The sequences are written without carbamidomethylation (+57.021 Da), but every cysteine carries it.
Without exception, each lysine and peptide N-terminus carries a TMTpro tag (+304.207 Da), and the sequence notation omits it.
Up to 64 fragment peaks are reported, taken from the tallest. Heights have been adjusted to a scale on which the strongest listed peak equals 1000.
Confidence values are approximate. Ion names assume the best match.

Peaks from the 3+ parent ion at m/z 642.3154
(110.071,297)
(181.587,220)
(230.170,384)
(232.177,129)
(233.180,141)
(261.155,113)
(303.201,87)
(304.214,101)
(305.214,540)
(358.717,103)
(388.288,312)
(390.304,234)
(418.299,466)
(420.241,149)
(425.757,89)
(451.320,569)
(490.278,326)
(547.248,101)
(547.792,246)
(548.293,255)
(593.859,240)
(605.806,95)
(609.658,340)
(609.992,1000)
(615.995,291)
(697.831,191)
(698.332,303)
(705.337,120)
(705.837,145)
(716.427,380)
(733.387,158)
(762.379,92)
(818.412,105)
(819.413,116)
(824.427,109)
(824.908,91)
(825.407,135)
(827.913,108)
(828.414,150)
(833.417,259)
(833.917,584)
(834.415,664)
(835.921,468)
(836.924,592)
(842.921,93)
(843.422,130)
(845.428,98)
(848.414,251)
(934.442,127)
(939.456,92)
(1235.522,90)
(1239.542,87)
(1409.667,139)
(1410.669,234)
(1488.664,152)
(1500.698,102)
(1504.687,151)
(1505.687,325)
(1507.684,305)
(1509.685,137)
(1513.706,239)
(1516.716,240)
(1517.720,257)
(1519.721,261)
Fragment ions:
451.320	y1 +K
304.214	y2++ +R
425.757	y4++ +NE
490.278	y5++ +E
547.792	y6++ +D
418.299	b1 +I
1409.667	y9-H3PO4
705.337	y9-H3PO4++
698.332	b3-H2O
733.387	b4-H3PO4
848.414	b5-H3PO4
390.304	a1
609.658	precursor-H3PO4+++
305.214	tag ion
548.293	y6++ isotope
705.837	y9-H3PO4++ isotope
1410.669	y9-H3PO4 isotope
Rank 1: IMS[Phospho]DDENERK (confident, 99%)
PTMs: phosphorylation on S3
Precursor mass error: -0.8 ppm
Backbone bonds with an ion: 6 of 9
Protein: Phosphoinositide phospholipase C (PF3D7_1013500, Q8IJR0)
Protein's organism: Plasmodium falciparum
Measured neutral mass: 1923.924 Da
Order not shown by the fragments: M2-D4, N7-E8

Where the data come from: Sample organism: Plasmodium falciparum 3D7. Experimental condition: strain: 3D7; material: schizonts; treatment: compound 2 for 2 h then washout for 15 min; extract: phosphopeptides (SMOAC TiO2 and Fe-NTA), high pH reversed-phase fraction; tmt mix: PKG-GFP control, pkg T695A and pkg T695E lines (rapamycin treated), 3 biological x 2 technical replicates; fraction: 4. The protease used was trypsin. Tandem mass spectra were obtained on Orbitrap Eclipse by means of HCD fragmentation.